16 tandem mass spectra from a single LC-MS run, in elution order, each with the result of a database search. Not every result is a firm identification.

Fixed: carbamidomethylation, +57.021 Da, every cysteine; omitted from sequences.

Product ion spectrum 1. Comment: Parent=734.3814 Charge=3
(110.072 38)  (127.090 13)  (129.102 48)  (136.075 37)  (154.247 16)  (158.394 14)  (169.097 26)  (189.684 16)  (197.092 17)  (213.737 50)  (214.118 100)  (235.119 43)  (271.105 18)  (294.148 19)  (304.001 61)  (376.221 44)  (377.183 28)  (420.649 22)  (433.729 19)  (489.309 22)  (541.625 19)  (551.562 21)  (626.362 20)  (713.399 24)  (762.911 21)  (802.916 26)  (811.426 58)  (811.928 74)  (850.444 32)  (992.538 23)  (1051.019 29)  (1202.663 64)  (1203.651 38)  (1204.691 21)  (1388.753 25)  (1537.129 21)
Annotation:
m/z 110.072: imm(H)
m/z 129.102: y1-H2O
m/z 136.075: imm(Y)
m/z 169.097: AP internal
m/z 197.092: b2-NH3
m/z 214.118: b2
m/z 235.119: PH internal
m/z 376.221: y3
m/z 377.183: b3
m/z 489.309: y4
m/z 626.362: y5
m/z 713.399: y6
m/z 762.911: y14²⁺
m/z 802.916: y15-NH3²⁺
m/z 811.426: y15²⁺
m/z 811.928: y15²⁺ 13C
m/z 850.444: y7
m/z 992.538: y9
m/z 1051.019: y19²⁺
m/z 1202.663: y11
Best candidate: VNYTTPHNAPIAAHSHLTQK at M+1
Certainty: 99%
Could also be: nothing close
Matched intensity: 66%

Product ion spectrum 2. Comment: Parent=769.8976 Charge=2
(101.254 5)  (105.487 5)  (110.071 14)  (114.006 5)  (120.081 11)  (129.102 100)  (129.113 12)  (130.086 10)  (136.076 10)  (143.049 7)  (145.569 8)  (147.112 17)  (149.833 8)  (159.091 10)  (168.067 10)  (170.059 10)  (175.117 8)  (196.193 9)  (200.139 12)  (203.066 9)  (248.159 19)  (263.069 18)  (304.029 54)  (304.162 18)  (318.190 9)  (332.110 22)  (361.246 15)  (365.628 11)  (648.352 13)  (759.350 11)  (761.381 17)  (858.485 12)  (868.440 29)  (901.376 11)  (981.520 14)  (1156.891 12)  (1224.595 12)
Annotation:
m/z 129.102: y1-H2O
m/z 130.086: y1-NH3
m/z 136.076: imm(Y)
m/z 147.112: y1
m/z 200.139: b2
m/z 248.159: y2
m/z 361.246: y3
m/z 648.352: y6
m/z 868.440: y8
m/z 981.520: y9
Best candidate: AKDNGALGYTGEITK at M+1
Certainty: 95%
Could also be: nothing close
Matched intensity: 41%
Protein: Acetylglutamate kinase (argB, A0AAI8QHP4)

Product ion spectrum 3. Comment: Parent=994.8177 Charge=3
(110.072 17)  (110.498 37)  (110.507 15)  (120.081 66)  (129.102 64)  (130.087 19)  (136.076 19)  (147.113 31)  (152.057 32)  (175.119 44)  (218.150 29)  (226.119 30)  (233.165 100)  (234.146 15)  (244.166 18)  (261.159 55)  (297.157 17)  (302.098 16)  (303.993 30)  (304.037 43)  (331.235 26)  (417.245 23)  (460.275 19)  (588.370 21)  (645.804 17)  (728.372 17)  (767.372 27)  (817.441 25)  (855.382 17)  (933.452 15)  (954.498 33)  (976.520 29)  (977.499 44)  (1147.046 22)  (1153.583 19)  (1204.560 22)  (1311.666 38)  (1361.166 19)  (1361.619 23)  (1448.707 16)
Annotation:
m/z 110.072: imm(H)
m/z 120.081: imm(F)
m/z 129.102: y1-H2O
m/z 130.087: y1-NH3
m/z 136.076: imm(Y)
m/z 147.113: y1
m/z 218.150: y2
m/z 233.165: a2
m/z 261.159: b2
m/z 302.098: DGE internal
m/z 331.235: y3
m/z 460.275: y4
m/z 588.370: y5
m/z 728.372: b7-H2O
m/z 817.441: y7
m/z 855.382: b15-H2O²⁺
m/z 954.498: y8
m/z 1147.046: y20²⁺
m/z 1153.583: y10
m/z 1204.560: y21²⁺
m/z 1311.666: y12
Best candidate: FIANKDGEIEYFNEGTAQHNDKELAK at M+1
Certainty: 90%
Could also be: nothing close
Matched intensity: 58%
Protein: Arylsulfatase (HCBAA847_1113, A0AAI8MMP1)

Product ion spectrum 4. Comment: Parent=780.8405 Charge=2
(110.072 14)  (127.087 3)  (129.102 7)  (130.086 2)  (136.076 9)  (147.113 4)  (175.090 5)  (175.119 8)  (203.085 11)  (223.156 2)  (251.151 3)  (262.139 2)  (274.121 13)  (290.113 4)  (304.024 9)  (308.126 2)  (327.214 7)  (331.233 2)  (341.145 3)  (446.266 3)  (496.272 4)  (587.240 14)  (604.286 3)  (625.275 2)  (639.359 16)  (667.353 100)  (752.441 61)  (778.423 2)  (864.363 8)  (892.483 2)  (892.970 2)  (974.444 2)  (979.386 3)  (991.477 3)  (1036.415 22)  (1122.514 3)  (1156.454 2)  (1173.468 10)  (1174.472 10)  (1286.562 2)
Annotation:
m/z 110.072: imm(H)
m/z 175.090: a2
m/z 175.119: y1
m/z 203.085: b2
m/z 274.121: b3
m/z 587.240: y9²⁺
m/z 604.286: y4
m/z 864.363: y6
m/z 979.386: y7
m/z 1036.415: y8
m/z 1156.454: y9-NH3
m/z 1173.468: y9
m/z 1174.472: y9 13C
m/z 1286.562: y10
Best candidate: AMALHGDMEQWDR at M+1
Certainty: 99%
Could also be: nothing close
Matched intensity: 32%
Protein: ATP-dependent RNA helicase (deaD, A0AAI8QGY4)

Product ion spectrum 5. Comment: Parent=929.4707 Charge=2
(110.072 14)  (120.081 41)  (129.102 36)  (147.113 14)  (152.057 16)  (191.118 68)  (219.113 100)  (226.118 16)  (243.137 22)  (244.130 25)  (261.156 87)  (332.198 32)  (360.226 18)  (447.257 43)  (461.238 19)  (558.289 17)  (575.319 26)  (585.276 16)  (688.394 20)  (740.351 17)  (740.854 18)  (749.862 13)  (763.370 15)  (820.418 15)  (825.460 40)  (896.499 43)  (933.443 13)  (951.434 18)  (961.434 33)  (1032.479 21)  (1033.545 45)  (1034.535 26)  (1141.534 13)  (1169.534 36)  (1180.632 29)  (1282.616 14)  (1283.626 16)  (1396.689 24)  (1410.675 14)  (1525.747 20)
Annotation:
m/z 110.072: imm(H)
m/z 120.081: imm(F)
m/z 129.102: y1-H2O
m/z 147.113: y1
m/z 191.118: a2
m/z 219.113: b2
m/z 244.130: y2-NH3
m/z 261.156: y2
m/z 332.198: b3
m/z 360.226: y3
m/z 447.257: y4
m/z 461.238: b4
m/z 558.289: y5-NH3
m/z 575.319: y5
m/z 585.276: b10²⁺
m/z 688.394: y6
m/z 740.351: b13-H2O²⁺
m/z 740.854: b13-NH3²⁺
m/z 763.370: y13²⁺
m/z 825.460: y7
m/z 896.499: y8
m/z 933.443: a8
m/z 961.434: b8
m/z 1032.479: b9
m/z 1033.545: y9
m/z 1169.534: b10
m/z 1180.632: y10
m/z 1282.616: b11
m/z 1283.626: b11 13C
m/z 1396.689: y12
m/z 1410.675: b12
m/z 1525.747: y13
Best candidate: AFIESEFHAHIQSVNK at M+1
Certainty: 99%
Could also be: nothing close
Matched intensity: 88%
Protein: Phosphoheptose isomerase (gmhA, A0AAI8MLJ5)

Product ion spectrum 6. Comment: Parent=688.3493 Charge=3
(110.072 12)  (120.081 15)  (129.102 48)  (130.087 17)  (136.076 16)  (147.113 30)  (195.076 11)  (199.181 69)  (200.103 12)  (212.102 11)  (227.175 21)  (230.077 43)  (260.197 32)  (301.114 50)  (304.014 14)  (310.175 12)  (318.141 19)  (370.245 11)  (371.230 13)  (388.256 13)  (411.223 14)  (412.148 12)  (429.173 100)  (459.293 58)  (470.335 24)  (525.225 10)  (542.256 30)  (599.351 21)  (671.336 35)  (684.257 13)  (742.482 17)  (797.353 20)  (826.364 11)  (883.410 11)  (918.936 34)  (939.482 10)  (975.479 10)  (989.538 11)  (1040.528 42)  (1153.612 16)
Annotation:
m/z 110.072: imm(H)
m/z 129.102: y1-H2O
m/z 130.087: y1-NH3
m/z 136.076: imm(Y)
m/z 147.113: y1
m/z 199.181: a2
m/z 227.175: b2
m/z 310.175: y2
m/z 411.223: y3
m/z 883.410: y16²⁺
m/z 918.936: y17²⁺
m/z 939.482: y8
m/z 975.479: y18²⁺
m/z 1040.528: y9
m/z 1153.612: y10
Best candidate: ILAGDN(deam)STHITLTQGETYK
Certainty: 90%
Could also be: nothing close
Matched intensity: 37%
Protein: Molybdopterin molybdenumtransferase (moeA_2, A0AAI8MNR8)

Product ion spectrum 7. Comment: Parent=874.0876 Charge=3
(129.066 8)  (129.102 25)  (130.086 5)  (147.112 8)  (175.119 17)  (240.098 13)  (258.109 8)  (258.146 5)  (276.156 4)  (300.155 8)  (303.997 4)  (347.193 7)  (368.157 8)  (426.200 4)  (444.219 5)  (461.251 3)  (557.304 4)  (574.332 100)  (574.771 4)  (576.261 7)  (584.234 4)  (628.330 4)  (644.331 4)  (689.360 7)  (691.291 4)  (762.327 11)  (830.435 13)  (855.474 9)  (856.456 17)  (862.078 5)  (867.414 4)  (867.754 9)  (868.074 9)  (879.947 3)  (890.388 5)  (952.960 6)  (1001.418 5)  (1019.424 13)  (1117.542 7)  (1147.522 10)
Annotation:
m/z 129.102: y1-H2O
m/z 130.086: y1-NH3
m/z 147.112: y1
m/z 240.098: b2-H2O
m/z 258.109: b2
m/z 258.146: y2-H2O
m/z 276.156: y2
m/z 300.155: DAI internal
m/z 347.193: y3
m/z 368.157: b3-H2O
m/z 576.261: y5
m/z 584.234: b5-H2O
m/z 691.291: y6
m/z 762.327: y7
m/z 867.414: precursor-H2O³⁺
m/z 867.754: precursor-H2O³⁺ 13C
m/z 890.388: y8
m/z 1001.418: y9-H2O
m/z 1019.424: y9
m/z 1147.522: y10
Best candidate: EQQSEIKDAIDTLKEQADNDAEK at M+2
Certainty: 90%
Could also be: nothing close
Matched intensity: 41%
Protein: Uncharacterized protein (HCBAA847_1761, A0AAI8QGT0)

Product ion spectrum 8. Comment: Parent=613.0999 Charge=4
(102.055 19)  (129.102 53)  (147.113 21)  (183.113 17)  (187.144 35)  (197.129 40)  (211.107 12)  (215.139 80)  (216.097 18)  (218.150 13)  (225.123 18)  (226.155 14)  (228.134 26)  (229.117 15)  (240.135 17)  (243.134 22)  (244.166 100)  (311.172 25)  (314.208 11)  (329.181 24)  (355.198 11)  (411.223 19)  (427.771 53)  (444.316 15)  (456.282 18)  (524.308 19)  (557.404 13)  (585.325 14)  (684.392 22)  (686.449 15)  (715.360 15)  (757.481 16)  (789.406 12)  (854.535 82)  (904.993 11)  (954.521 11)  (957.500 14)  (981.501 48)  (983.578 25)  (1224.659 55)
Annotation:
m/z 102.055: imm(E)
m/z 129.102: y1-H2O
m/z 147.113: y1
m/z 211.107: b2-NH3
m/z 226.155: y2-H2O
m/z 228.134: b2
m/z 244.166: y2
m/z 311.172: b3-H2O
m/z 314.208: TLV internal
m/z 329.181: b3
m/z 355.198: y3-H2O
m/z 456.282: VVEK internal
m/z 524.308: b5-NH3
m/z 715.360: y6
m/z 904.993: y16²⁺
m/z 954.521: y17²⁺
m/z 957.500: y8
m/z 1224.659: y11
Best candidate: INTLVVEKVEVPGLNKDNLEPK at M+1
Certainty: 90%
Could also be: nothing close
Matched intensity: 43%

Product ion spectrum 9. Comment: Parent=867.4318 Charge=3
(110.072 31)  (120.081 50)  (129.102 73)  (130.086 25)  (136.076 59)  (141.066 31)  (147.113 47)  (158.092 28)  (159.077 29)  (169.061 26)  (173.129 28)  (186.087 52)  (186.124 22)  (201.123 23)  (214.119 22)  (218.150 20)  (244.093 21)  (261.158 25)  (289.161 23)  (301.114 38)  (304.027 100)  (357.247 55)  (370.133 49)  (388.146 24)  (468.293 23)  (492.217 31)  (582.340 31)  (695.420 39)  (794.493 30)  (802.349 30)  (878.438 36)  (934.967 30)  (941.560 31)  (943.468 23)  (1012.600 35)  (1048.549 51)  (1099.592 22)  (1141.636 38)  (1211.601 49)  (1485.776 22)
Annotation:
m/z 110.072: imm(H)
m/z 120.081: imm(F)
m/z 129.102: y1-H2O
m/z 130.086: y1-NH3
m/z 147.113: y1
m/z 158.092: a2
m/z 169.061: b2-NH3
m/z 186.087: b2
m/z 186.124: NV-CO internal
m/z 201.123: y2-NH3
m/z 214.119: NV internal
m/z 218.150: y2
m/z 244.093: NE internal
m/z 301.114: b3
m/z 370.133: b4-H2O
m/z 388.146: b4
m/z 468.293: y4
m/z 582.340: y5
m/z 695.420: y6
m/z 794.493: y7
m/z 934.967: y17-NH3²⁺
m/z 941.560: y8
m/z 943.468: y17²⁺
m/z 1012.600: y9
m/z 1141.636: y10
m/z 1485.776: y13
Best candidate: NADSINVGNQTTNEEAFVLNHIAK at M+1
Certainty: 99%
Could also be: nothing close
Matched intensity: 60%
Protein: NADH dehydrogenase subunit G (nuoG, A0AAI8MLV2)

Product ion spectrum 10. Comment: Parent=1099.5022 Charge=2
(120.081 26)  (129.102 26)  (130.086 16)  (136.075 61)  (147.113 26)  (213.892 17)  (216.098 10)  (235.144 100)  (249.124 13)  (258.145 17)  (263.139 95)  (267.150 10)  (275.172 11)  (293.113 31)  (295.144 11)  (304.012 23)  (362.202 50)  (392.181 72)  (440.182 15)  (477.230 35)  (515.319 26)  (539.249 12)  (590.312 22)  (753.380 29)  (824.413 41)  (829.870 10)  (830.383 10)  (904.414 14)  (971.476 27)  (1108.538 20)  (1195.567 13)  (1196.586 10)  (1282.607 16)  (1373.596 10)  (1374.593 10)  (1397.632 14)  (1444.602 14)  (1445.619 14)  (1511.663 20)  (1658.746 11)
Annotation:
m/z 120.081: imm(F)
m/z 129.102: y1-H2O
m/z 130.086: y1-NH3
m/z 136.075: imm(Y)
m/z 147.113: y1
m/z 216.098: SQ internal
m/z 235.144: a2
m/z 258.145: y2-NH3
m/z 263.139: b2
m/z 267.150: FF-CO internal
m/z 275.172: y2
m/z 293.113: YE internal
m/z 295.144: FF internal
m/z 362.202: y3
m/z 392.181: b3
m/z 440.182: YEF internal
m/z 477.230: y4
m/z 539.249: b4
m/z 590.312: y5
m/z 753.380: y6
m/z 824.413: y7
m/z 829.870: y14²⁺
m/z 971.476: y8
m/z 1108.538: y9
m/z 1195.567: y10
m/z 1282.607: y11
m/z 1373.596: b11
m/z 1374.593: b11 13C
m/z 1397.632: y12
m/z 1444.602: b12
m/z 1511.663: y13
m/z 1658.746: y14
Best candidate: VYEFFNDSSHFAYLDSQK at M+1
Certainty: 99%
Could also be: nothing close
Matched intensity: 87%
Protein: UvrABC system protein A (uvrA, A0AAI8MLP9)

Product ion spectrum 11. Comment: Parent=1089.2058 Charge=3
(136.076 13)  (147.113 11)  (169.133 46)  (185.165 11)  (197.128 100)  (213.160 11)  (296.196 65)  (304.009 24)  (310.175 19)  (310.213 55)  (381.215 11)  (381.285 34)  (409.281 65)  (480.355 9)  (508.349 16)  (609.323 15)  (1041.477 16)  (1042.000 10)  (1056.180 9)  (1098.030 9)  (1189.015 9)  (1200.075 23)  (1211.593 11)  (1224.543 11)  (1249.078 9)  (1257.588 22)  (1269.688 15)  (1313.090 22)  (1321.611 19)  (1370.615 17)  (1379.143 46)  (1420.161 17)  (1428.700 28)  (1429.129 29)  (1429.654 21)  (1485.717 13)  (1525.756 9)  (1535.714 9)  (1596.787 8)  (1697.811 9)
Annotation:
m/z 136.076: imm(Y)
m/z 147.113: y1
m/z 169.133: a2
m/z 185.165: VI-CO internal
m/z 197.128: b2
m/z 213.160: VI internal
m/z 296.196: b3
m/z 310.175: y2
m/z 310.213: PVI internal
m/z 381.215: y3
m/z 381.285: a4
m/z 409.281: b4
m/z 480.355: a5
m/z 508.349: b5
m/z 609.323: y5
m/z 1098.030: y19²⁺
m/z 1200.075: y21²⁺
m/z 1211.593: y10
m/z 1249.078: y22-NH3²⁺
m/z 1257.588: y22²⁺
m/z 1321.611: y23²⁺
m/z 1370.615: y24-NH3²⁺
m/z 1379.143: y24²⁺
m/z 1420.161: y25-NH3²⁺
m/z 1525.756: y13
m/z 1596.787: y14
Best candidate: VPVIVN(deam)QDGFICSHTAQSVRPFSDEVAYK at M+1
Certainty: 85%
Could also be: another sequence or form (confidence 15%)
Matched intensity: 75%
Protein: Pyruvate flavodoxin oxidoreductase subunit alpha (porA, A0AAI8MHN1)

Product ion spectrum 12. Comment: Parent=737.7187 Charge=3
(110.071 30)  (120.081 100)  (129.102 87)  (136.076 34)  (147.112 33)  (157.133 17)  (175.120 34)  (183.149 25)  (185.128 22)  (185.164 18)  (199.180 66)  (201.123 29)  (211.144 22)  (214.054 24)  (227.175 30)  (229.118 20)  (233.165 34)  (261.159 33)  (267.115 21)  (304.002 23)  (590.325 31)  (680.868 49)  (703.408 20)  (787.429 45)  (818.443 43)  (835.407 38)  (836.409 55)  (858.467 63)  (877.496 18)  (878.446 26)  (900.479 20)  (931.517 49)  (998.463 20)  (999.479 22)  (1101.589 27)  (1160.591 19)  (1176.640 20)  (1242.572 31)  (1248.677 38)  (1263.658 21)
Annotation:
m/z 120.081: imm(F)
m/z 175.120: y1
m/z 590.325: y5
m/z 703.408: y6
m/z 818.443: y7
m/z 931.517: y8
Best candidate: SGKIEFFNENILDIAESKR at M+1
Certainty: 70%
Could also be: SGKIEFFN(deam)ENILDIAESKR (confidence 15%); SGKIEFFNEN(deam)ILDIAESKR (confidence 5%)
Either deamidation, or the instrument picked a heavier isotope.
Protein: ABC transporter ATP-binding protein (HCBAA847_2356, A0AAI8MQK8)

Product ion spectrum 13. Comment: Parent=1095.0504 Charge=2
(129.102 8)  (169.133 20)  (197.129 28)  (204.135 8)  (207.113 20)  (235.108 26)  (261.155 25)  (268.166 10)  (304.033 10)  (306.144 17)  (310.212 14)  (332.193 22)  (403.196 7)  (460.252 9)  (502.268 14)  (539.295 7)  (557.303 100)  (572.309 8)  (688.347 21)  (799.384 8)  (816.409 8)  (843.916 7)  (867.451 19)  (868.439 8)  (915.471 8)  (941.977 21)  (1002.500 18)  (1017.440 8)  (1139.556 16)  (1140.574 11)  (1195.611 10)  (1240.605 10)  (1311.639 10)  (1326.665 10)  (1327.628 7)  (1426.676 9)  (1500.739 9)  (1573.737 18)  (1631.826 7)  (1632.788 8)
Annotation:
m/z 129.102: y1-H2O
m/z 169.133: PV-CO internal
m/z 197.129: PV internal
m/z 204.135: y2
m/z 207.113: a2
m/z 235.108: b2
m/z 261.155: y3
m/z 268.166: APV internal
m/z 306.144: b3
m/z 310.212: PVI internal
m/z 332.193: y4
m/z 403.196: b4
m/z 460.252: y6
m/z 502.268: b5
m/z 557.303: y7
m/z 572.309: PVIFD internal
m/z 688.347: y8
m/z 799.384: y9-NH3
m/z 816.409: y9
m/z 843.916: y17²⁺
m/z 915.471: y10
m/z 941.977: y19²⁺
m/z 1002.500: y11
m/z 1139.556: y12
m/z 1240.605: y13
m/z 1311.639: y14
m/z 1426.676: y15
m/z 1500.739: b14
m/z 1573.737: y16
Best candidate: SFAPVIFDATHSVQMPGAAGGK at M+1
Certainty: 99%
Could also be: nothing close
Matched intensity: 82%
Protein: 2-dehydro-3-deoxyphosphooctonate aldolase (kdsA, A0AAI8QG81)

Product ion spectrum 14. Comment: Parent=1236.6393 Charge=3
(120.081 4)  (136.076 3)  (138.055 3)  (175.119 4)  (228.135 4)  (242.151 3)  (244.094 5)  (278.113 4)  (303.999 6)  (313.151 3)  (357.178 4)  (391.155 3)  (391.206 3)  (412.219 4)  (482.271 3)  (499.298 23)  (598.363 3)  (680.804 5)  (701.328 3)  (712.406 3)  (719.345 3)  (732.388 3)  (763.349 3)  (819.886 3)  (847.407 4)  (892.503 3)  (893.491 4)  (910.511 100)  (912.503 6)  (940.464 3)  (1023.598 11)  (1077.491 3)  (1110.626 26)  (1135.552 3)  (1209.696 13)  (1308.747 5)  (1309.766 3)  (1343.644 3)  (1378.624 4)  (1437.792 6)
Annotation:
m/z 120.081: imm(F)
m/z 136.076: imm(Y)
m/z 175.119: y1
m/z 228.135: NL internal
m/z 242.151: LQ internal
m/z 278.113: YN internal
m/z 313.151: PTN internal
m/z 357.178: NLE internal
m/z 412.219: PTNV internal
m/z 482.271: y4-NH3
m/z 499.298: y4
m/z 598.363: y5
m/z 701.328: b8-H2O
m/z 712.406: y6
m/z 719.345: b8
m/z 847.407: b9
m/z 892.503: y8-H2O
m/z 893.491: y8-NH3
m/z 910.511: y8
m/z 1023.598: y9
m/z 1077.491: b11
m/z 1110.626: y10
m/z 1209.696: y11
m/z 1308.747: y12
m/z 1378.624: b14
m/z 1437.792: y13
Best candidate: LSGMTGTAQTEATEFLQIYNLEVVSIPTNVPVQR at M+1
Certainty: 90%
Could also be: nothing close
Matched intensity: 83%
Protein: Protein translocase subunit SecA (secA, A0AAI8MM41)

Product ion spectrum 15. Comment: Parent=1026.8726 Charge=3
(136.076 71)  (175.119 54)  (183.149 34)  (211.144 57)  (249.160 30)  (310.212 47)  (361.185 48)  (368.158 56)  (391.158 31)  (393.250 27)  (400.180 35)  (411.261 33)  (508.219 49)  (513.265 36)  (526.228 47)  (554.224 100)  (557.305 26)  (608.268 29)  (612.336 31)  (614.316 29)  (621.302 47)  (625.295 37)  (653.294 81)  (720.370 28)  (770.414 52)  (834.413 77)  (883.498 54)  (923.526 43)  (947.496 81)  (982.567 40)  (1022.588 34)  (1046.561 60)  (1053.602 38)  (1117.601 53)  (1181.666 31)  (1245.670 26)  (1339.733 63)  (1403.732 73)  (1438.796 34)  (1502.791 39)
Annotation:
m/z 136.076: imm(Y)
m/z 175.119: y1
m/z 183.149: PL-CO internal
m/z 211.144: PL internal
m/z 310.212: VPL internal
m/z 361.185: y3
m/z 368.158: FGY internal
m/z 391.158: b4
m/z 400.180: PSSQ internal
m/z 411.261: PLVT internal
m/z 508.219: y4
m/z 513.265: PSSQI internal
m/z 526.228: a5
m/z 554.224: b5
m/z 557.305: y5-CH4SO
m/z 612.336: PSSQIV internal
m/z 621.302: y5
m/z 625.295: a6
m/z 653.294: b6
m/z 720.370: y6
m/z 770.414: y7-CH4SO
m/z 834.413: y7
m/z 883.498: y8-CH4SO
m/z 947.496: y8
m/z 982.567: y9-CH4SO
m/z 1046.561: y9
m/z 1053.602: y10-CH4SO
m/z 1117.601: y10
m/z 1181.666: y11-CH4SO
m/z 1245.670: y11
m/z 1339.733: y13-CH4SO
m/z 1403.732: y13
m/z 1438.796: y14-CH4SO
m/z 1502.791: y14
Best candidate: ADFGYVPLVTPSSQIVGTQAVLNVLM(ox)GER at M+1
Certainty: 99%
Could also be: nothing close
Matched intensity: 90%

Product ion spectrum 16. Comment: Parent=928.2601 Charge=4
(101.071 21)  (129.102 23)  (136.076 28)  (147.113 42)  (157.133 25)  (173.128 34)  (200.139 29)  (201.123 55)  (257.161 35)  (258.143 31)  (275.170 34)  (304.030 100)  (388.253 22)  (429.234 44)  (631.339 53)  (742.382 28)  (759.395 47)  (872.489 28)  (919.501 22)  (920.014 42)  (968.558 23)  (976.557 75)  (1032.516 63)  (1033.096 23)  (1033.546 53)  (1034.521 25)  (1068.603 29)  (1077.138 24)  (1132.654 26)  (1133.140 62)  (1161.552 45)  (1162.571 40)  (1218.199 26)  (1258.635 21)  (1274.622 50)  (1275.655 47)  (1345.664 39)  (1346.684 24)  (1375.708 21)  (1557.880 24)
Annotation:
m/z 101.071: imm(Q)
m/z 129.102: y1-H2O
m/z 147.113: y1
m/z 173.128: a2
m/z 201.123: b2
m/z 257.161: y2-H2O
m/z 258.143: y2-NH3
m/z 275.170: y2
m/z 388.253: y3
m/z 429.234: b4
m/z 631.339: y5
m/z 742.382: y6-NH3
m/z 759.395: y6
m/z 872.489: y7
m/z 976.557: b19²⁺
m/z 1032.516: y8
m/z 1033.096: b20²⁺
m/z 1034.521: b10
m/z 1068.603: b21²⁺
m/z 1132.654: b22²⁺
m/z 1161.552: y9
m/z 1274.622: y10
m/z 1345.664: y11
Best candidate: ISIDLGNSPHIKPLAPIANIAQVALECLQENIQK at M+2
Certainty: 90%
Could also be: ISIDLGNSPHIKPLAPIANIAQ(deam)VALECLQENIQK at M+1 (confidence 5%)
Either deamidation, or the instrument picked a heavier isotope.
Matched intensity: 59%
Protein: Competence/damage-inducible domain-containing protein (HCBAA847_2010, A0AAI8MP95)

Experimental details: Sample source (organism): Helicobacter cinaedi CCUG 18818 = ATCC BAA-847. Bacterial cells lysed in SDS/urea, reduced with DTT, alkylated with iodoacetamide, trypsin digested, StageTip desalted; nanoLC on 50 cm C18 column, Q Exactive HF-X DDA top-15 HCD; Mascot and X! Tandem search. Experimental condition: strain: ATCC BAA-847. Proteins were cut into peptides with trypsin.